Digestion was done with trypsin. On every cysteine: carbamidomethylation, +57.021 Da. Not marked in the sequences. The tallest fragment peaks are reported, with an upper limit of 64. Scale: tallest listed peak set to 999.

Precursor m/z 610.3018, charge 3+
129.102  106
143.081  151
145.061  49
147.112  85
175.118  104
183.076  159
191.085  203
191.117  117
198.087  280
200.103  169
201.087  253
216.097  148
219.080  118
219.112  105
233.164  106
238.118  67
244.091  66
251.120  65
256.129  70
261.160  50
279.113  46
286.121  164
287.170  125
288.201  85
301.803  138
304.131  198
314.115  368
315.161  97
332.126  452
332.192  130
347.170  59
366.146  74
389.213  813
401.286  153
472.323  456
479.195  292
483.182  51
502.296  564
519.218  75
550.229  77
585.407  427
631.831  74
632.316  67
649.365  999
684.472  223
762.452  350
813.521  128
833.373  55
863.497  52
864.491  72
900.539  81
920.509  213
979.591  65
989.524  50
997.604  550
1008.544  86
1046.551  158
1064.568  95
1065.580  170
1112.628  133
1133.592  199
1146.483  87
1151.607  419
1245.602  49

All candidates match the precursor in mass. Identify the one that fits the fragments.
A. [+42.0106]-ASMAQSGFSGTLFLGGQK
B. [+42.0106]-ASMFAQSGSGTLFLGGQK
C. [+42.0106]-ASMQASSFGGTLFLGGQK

Answer: B

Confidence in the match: almost certain
Ion assignments: 147.112 y1 +K | 332.192 y3 +GQ | 389.213 y4 +G | 502.296 y5 +L | 649.365 y6 +F | 762.452 y7 +L | 863.497 y8 +T | 920.509 y9 +G | 1064.568 y11 +GS | 1151.607 y12 +S | 201.087 b2 +[+42.0106]-AS | 332.126 b3 +M | 479.195 b4 +F | 550.229 b5 +A | 129.102 y1-H2O | 315.161 y3-NH3 | 1046.551 y11-H2O | 1133.592 y12-H2O | 183.076 b2-H2O | 314.115 b3-H2O | 304.131 a3 | 145.061 int SG | 191.085 int SM-CO | 191.117 int FA-CO | 198.087 int QS-H2O | 200.103 int AQ | 216.097 int QS | 219.080 int SM | 219.112 int FA | 233.164 int LF-CO | 251.120 int MF-CO | 261.160 int LF | 279.113 int MF | 347.170 int FAQ | 366.146 int SMF